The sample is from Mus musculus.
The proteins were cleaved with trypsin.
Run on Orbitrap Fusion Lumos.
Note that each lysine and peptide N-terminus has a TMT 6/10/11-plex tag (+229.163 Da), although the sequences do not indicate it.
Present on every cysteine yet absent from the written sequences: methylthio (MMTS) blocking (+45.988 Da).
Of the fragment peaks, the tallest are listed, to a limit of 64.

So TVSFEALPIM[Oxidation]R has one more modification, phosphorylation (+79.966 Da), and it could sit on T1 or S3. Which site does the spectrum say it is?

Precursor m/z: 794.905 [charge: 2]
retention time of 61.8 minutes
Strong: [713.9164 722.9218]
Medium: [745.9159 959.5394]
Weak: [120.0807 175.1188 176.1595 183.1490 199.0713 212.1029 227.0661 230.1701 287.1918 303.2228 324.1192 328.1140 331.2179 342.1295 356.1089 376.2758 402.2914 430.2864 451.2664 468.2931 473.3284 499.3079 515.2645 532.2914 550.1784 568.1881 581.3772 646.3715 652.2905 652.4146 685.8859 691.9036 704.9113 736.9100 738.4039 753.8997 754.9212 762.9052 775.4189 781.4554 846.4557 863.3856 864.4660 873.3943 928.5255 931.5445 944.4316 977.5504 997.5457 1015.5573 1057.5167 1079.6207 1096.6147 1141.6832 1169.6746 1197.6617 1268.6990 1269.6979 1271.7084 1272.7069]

The signal assigned to b1 at 331.2179 and b2 at 430.2864 is compatible with S3 and not with T1. site: S3 | peptide: TVS[Phospho]FEALPIM[Oxidation]R.

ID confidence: 99%
Identified fragments:
prec-H3PO4++: 745.9159
b7-H3PO4: 959.5394
tag ion: 230.1701
prec-CH4SO++: 762.9052
b6-H3PO4: 846.4557
b1: 331.2179
b3-H3PO4: 499.3079
y1: 175.1188
b5-H3PO4: 775.4189
y4-CH4SO: 468.2931
y6-CH4SO: 652.4146
y8-CH4SO: 928.5255
b2: 430.2864
b7: 1057.5167
b6: 944.4316
a1: 303.2228
b4-H3PO4: 646.3715
a2: 402.2914
y4: 532.2914
y7-CH4SO: 781.4554
F immonium: 120.0807
y5-CH4SO: 581.3772
y4-NH3: 515.2645
b9-H3PO4: 1169.6746
b5: 873.3943